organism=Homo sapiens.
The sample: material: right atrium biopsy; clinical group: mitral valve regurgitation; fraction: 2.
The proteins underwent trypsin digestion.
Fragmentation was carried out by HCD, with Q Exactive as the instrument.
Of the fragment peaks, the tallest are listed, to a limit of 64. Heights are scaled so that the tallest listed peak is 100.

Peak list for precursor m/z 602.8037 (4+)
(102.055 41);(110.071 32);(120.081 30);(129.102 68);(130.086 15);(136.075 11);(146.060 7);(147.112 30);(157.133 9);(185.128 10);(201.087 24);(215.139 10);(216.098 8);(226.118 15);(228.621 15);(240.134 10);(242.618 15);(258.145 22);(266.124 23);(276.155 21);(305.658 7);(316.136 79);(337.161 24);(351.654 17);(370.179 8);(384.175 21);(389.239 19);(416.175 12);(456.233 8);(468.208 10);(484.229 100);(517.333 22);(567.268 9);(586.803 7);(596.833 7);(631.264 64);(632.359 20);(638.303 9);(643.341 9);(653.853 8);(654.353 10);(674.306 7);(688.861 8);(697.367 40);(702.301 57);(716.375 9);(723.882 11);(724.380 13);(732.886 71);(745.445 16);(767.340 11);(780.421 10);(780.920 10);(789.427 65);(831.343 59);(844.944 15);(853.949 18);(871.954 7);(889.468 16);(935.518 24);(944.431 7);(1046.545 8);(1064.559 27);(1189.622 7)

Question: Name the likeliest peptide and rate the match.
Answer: HQAFM[Oxidation]AELASNKEW[Trp->Kynurenin]LDKIEK
Certainty: high, 90%

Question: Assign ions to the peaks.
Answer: b4 at 484.229 | b5²⁺ at 316.136 | y12²⁺ at 732.886 | y1-H2O at 129.102 | y13²⁺ at 789.427 | b5 at 631.264 | b7 at 831.343 | b6 at 702.301 | E immonium at 102.055 | y11²⁺ at 697.367 | H immonium at 110.071 | F immonium at 120.081 | y1 at 147.112 | y8 at 1064.559 | y7 at 935.518 | int(AE) at 201.087 | b3 at 337.161 | b2 at 266.124 | y4 at 517.333 | y2-H2O at 258.145 | y2 at 276.155 | y5 at 632.359 | y3 at 389.239 | y14²⁺ at 853.949 | b6²⁺ at 351.654 | y6 at 745.445 | y15²⁺ at 889.468 | y14-H2O²⁺ at 844.944 | y1-NH3 at 130.086 | b4²⁺ at 242.618 | y12-NH3²⁺ at 724.380 | b7²⁺ at 416.175 | b7-CH4SO at 767.340 | y12-H2O²⁺ at 723.882 | int(LA) at 185.128 | y13-NH3²⁺ at 780.920 | y13-H2O²⁺ at 780.421 | y10²⁺ 13C at 654.353 | b5-CH4SO at 567.268 | int(LA-CO) at 157.133 | b6-CH4SO at 638.303 | y11-NH3²⁺ at 688.861 | y8-H2O at 1046.545 | a4 at 456.233 | y10²⁺ at 653.853 | a6 at 674.306 | b8 at 944.431 | y9²⁺ at 596.833 | precursor-CH4SO⁴⁺ at 586.803

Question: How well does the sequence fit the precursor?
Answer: Expected m/z 602.8033; deviation +0.6 ppm.

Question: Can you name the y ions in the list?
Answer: y1, y2, y3, y4, y5, y6, y7, y8, y9, y10, y11, y12, y13, y14 and y15.

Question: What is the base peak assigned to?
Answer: The signal at m/z 484.229 corresponds to b4, namely the first 4 residues (HQAF), charge 1+.

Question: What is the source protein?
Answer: Spectrin beta chain, non-erythrocytic 1 (SPTBN1, Q01082), residues 1316 to 1335.